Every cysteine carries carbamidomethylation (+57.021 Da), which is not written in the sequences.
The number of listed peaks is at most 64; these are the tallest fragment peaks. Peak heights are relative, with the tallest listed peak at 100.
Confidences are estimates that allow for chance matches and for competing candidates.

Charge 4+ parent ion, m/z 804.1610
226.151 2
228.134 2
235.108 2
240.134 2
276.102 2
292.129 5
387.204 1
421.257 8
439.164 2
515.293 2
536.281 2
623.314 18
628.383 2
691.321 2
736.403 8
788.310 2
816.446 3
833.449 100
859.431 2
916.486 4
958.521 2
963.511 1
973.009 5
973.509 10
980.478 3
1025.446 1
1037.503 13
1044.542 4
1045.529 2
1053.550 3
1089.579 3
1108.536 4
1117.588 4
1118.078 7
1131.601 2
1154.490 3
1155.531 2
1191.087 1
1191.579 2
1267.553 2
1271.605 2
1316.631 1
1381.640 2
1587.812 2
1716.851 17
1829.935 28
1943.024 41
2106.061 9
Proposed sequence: KPAAFISTISDDRGQELLYAGM(+15.99)PISDVFR
P(correct): 99%
Mods: oxidation on M22; Formula: C143H225N37O45S; Calculated monoisotopic mass: 3212.6176 Da; Bond coverage: 17 of 28; Protein: ATP citrate synthase (acl1, A0A8S8ZNB4); Protein positions: 396-424
Peak labels:
226.151 2 b2
228.134 2 unassigned
235.108 2 internal YA
240.134 2 internal PAA
276.102 2 internal AGM(+15.99)
292.129 5 internal YAG
387.204 1 internal PAAF
421.257 8 y3
439.164 2 internal YAGM(+15.99)
515.293 2 b5
536.281 2 y4
623.314 18 y5
628.383 2 b6
691.321 2 unassigned
736.403 8 y6
788.310 2 unassigned
816.446 3 b8
833.449 100 y7
859.431 2 unassigned
916.486 4 y8-CH4SO
958.521 2 unassigned
963.511 1 b18-NH3++
973.009 5 unassigned
973.509 10 y9-CH4SO
980.478 3 y8
1025.446 1 unassigned
1037.503 13 y9
1044.542 4 b19-H2O++
1045.529 2 unassigned
1053.550 3 b19++
1089.579 3 unassigned
1108.536 4 y10
1117.588 4 b21++
1118.078 7 unassigned
1131.601 2 b11
1154.490 3 unassigned
1155.531 2 unassigned
1191.087 1 b22++
1191.579 2 b22++ iso1
1267.553 2 unassigned
1271.605 2 y11
1316.631 1 unassigned
1381.640 2 unassigned
1587.812 2 b15
1716.851 17 b16
1829.935 28 b17
1943.024 41 b18
2106.061 9 b19

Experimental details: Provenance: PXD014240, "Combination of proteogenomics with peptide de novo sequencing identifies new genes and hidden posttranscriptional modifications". The sample originates from Sordaria macrospora. Sample conditions: strain: R19027 (wild type); genotype: wild type; genome: PRJNA391581; material: mycelium; time: 7 days; medium: BMM liquid medium; method: trypsin digestion, pH 8. Protease used: trypsin.